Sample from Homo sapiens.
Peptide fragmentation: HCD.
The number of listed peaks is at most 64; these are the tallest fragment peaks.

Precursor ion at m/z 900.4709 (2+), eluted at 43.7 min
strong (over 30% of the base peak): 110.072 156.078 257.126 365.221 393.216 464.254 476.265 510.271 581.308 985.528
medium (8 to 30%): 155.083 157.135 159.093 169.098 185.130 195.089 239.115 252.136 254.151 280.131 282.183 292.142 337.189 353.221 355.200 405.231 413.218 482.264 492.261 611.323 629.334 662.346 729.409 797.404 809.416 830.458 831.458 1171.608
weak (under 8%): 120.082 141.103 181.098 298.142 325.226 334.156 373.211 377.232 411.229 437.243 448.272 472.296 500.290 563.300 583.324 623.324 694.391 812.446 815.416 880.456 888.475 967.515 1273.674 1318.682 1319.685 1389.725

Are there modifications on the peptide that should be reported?
No, none to report.

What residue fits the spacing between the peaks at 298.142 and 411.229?
Difference 113.087, in line with leucine or isoleucine (L/I) (residue mass 113.084).

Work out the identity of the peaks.
156.078 y1, 257.126 y2, 413.218 y4, 510.271 y5, 581.308 y6, 694.391 y7, 831.458 y8, 888.475 y9, 985.528 y10, 1171.608 y11, 1318.682 y12, 1389.725 y13, 298.142 b3, 411.229 b4, 482.264 b5, 629.334 b6, 815.416 b7, 239.115 y2-18, 492.261 y5-18, 563.300 y6-18, 967.515 y10-18, 280.131 b3-18, 393.216 b4-18, 464.254 b5-18, 611.323 b6-18, 797.404 b7-18, 141.103 int(PA-28), 155.083 int(PG), 157.135 int(AL-28), 169.098 int(PA), 185.130 int(AL), 195.089 int(GH), 254.151 int(PGV), 282.183 int(PAL), 292.142 int(PGH), 334.156 int(FW), 353.221 int(PALA), 355.200 int(PGVT), 476.265 int(PGHIA), 500.290 int(PALAF), 110.072 imm H, 120.082 imm F, 159.093 imm W, 1319.685 y12+i

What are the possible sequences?
EPALAFWPGHIAPGVTH, probability 0.99

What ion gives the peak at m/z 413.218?
At m/z 413.218: y4, corresponding to the last 4 residues (GVTH), charge 1+.

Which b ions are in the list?
b3, b4, b5, b6 and b7.

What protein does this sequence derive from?
Arylsulfatase A (ARSA, P15289), residues 312 to 328.